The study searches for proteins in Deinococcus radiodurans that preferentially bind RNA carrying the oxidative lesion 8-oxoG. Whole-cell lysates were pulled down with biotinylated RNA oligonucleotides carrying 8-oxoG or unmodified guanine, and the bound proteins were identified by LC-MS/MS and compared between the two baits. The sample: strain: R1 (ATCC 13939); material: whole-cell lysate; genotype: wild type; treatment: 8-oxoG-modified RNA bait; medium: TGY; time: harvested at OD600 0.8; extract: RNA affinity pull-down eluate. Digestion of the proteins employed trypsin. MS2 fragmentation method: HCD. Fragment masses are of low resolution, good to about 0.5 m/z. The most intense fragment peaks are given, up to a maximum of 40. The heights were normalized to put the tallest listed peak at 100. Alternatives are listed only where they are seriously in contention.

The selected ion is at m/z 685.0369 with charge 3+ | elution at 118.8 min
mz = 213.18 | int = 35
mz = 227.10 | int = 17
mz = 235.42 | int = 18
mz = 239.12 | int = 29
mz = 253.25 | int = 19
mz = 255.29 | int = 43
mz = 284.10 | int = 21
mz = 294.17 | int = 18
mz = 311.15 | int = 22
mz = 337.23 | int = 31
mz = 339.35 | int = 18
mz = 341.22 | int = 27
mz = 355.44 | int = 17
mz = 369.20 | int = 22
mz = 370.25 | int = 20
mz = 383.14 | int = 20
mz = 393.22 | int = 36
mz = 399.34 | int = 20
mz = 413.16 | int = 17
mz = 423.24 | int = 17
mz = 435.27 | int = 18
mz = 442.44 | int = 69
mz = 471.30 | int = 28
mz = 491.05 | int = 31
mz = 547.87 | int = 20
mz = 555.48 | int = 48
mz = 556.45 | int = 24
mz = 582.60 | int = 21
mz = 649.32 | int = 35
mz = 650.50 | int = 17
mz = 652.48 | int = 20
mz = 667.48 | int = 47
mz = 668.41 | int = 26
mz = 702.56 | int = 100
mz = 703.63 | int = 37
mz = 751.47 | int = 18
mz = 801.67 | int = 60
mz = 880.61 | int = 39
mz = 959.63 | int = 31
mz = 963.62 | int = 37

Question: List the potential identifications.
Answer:
1. NPVPEDVETLSAVFLPLGR	high, 99%

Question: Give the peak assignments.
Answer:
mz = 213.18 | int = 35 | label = ?
mz = 227.10 | int = 17 | label = ?
mz = 235.42 | int = 18 | label = ?
mz = 239.12 | int = 29 | label = ?
mz = 253.25 | int = 19 | label = ?
mz = 255.29 | int = 43 | label = ?
mz = 284.10 | int = 21 | label = ?
mz = 294.17 | int = 18 | label = b3-NH3
mz = 311.15 | int = 22 | label = b3
mz = 337.23 | int = 31 | label = ?
mz = 339.35 | int = 18 | label = ?
mz = 341.22 | int = 27 | label = ?
mz = 355.44 | int = 17 | label = ?
mz = 369.20 | int = 22 | label = ?
mz = 370.25 | int = 20 | label = ?
mz = 383.14 | int = 20 | label = ?
mz = 393.22 | int = 36 | label = ?
mz = 399.34 | int = 20 | label = ?
mz = 413.16 | int = 17 | label = ?
mz = 423.24 | int = 17 | label = ?
mz = 435.27 | int = 18 | label = ?
mz = 442.44 | int = 69 | label = y4
mz = 471.30 | int = 28 | label = ?
mz = 491.05 | int = 31 | label = ?
mz = 547.87 | int = 20 | label = b10 2+
mz = 555.48 | int = 48 | label = y5
mz = 556.45 | int = 24 | label = y5 iso1
mz = 582.60 | int = 21 | label = b11-H2O 2+
mz = 649.32 | int = 35 | label = ?
mz = 650.50 | int = 17 | label = ?
mz = 652.48 | int = 20 | label = b6
mz = 667.48 | int = 47 | label = b13-H2O 2+
mz = 668.41 | int = 26 | label = ?
mz = 702.56 | int = 100 | label = y6
mz = 703.63 | int = 37 | label = y6 iso1
mz = 751.47 | int = 18 | label = b7
mz = 801.67 | int = 60 | label = y7
mz = 880.61 | int = 39 | label = b8
mz = 959.63 | int = 31 | label = y9
mz = 963.62 | int = 37 | label = ?

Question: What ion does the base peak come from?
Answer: m/z 702.56 is identified as y6, representing the last 6 residues (FLPLGR), charge 1+.

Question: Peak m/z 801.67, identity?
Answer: Identity of m/z 801.67: y7 - the last 7 residues (VFLPLGR), charge 1+.

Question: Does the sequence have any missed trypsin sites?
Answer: No missed cleavages.

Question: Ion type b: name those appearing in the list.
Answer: b3, b6, b7, b8 and b10.